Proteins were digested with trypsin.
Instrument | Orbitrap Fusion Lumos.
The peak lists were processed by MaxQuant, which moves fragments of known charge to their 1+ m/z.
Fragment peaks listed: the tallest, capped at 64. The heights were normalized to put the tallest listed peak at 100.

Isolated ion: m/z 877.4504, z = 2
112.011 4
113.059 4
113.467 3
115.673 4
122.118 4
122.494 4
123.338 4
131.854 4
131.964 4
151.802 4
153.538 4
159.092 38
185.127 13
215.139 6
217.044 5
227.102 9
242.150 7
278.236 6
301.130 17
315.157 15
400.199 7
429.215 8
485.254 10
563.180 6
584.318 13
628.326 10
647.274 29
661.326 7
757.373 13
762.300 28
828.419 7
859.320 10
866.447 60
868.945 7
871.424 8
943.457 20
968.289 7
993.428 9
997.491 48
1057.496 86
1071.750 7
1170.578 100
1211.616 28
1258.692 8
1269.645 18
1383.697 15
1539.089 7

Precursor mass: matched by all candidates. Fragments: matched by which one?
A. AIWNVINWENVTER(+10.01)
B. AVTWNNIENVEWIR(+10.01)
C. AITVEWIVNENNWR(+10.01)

Which one? A, AIWNVINWENVTER(+10.01). The number of matched b and y ions is 10 for A, 1 for B and 4 for C.

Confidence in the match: 0.99
Peak labels: {"159.092": "W immonium", "185.127": "b2", "301.130": "int. WN", "400.199": "int. WNV", "485.254": "b4", "584.318": "b5", "628.326": "y5", "757.373": "y6", "868.945": "parent-NH3 2+", "943.457": "y7", "1057.496": "y8", "1170.578": "y9", "1269.645": "y10", "1383.697": "y11"}